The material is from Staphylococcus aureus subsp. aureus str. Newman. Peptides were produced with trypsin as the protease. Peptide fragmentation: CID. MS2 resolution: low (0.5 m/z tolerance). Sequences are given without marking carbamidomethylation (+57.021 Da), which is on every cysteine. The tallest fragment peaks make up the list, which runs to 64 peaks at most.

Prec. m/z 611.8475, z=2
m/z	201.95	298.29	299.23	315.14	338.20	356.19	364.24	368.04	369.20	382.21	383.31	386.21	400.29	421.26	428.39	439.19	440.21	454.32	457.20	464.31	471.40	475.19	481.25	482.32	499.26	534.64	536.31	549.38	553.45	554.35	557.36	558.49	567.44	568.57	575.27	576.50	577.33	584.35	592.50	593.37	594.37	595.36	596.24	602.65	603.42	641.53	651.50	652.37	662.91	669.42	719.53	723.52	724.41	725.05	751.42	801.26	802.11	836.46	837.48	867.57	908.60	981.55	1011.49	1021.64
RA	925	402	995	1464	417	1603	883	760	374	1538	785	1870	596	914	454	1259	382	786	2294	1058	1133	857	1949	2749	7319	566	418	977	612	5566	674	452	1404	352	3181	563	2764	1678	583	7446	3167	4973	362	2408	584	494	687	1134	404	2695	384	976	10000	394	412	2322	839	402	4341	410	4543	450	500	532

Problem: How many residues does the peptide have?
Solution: 13 amino acid residues.

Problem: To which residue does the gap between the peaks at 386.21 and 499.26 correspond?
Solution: The residue mass of leucine or isoleucine (L/I) is 113.08, which matches the gap of 113.05.

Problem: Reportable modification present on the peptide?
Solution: Yes. Present: a heavy SILAC label on K13.

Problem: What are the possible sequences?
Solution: SNIALIGPTGSGK[Label:13C(6)15N(2)]
Posterior probability: 99%
Next best: none close

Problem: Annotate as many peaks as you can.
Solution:
  201.95 b_2
  299.23 y_3
  315.14 b_3
  338.20 y_4-H2O
  356.19 y_4
  386.21 b_4
  439.19 y_5-H2O
  457.20 y_5
  481.25 b_5-H2O
  482.32 b_5-NH3
  499.26 b_5
  536.31 y_6-H2O
  554.35 y_6
  584.35 a_6
  595.36 b_6-NH3
  596.24 b_6-NH3 13C
  602.65 precursor-H2O++
  651.50 b_7-H2O
  652.37 b_7-NH3
  669.42 b_7
  724.41 y_8
  837.48 y_9
  867.57 b_9
  908.60 y_10
  1011.49 b_11
  1021.64 y_11

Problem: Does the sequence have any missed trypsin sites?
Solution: No site was missed.